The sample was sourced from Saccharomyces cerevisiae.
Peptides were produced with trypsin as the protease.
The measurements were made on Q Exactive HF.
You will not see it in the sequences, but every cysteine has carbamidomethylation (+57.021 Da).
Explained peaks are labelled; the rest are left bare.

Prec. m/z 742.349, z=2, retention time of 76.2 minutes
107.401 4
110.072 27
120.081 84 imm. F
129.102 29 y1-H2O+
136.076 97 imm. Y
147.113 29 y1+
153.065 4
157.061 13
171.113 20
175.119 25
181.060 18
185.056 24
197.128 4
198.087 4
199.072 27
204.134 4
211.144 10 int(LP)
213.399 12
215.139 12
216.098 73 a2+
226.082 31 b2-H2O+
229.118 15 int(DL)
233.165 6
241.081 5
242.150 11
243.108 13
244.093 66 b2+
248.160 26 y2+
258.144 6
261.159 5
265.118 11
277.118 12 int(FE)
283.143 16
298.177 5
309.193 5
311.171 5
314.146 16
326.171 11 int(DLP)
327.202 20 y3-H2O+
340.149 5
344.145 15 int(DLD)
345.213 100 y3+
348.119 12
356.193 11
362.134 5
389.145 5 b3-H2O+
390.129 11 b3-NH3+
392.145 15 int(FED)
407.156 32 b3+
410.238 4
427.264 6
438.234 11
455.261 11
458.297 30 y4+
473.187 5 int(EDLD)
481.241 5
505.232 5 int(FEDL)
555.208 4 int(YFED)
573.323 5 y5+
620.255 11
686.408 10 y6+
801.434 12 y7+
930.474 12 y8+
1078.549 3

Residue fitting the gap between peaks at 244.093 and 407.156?
With a residue mass of 163.063, tyrosine (Y) matches the gap of 163.063.

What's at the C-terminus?
K, lysine.

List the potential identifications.
1) NEYFEDLDLPTK, confident, 99%

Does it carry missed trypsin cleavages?
Zero.

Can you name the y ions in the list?
y1, y2, y3, y4, y5, y6, y7 and y8.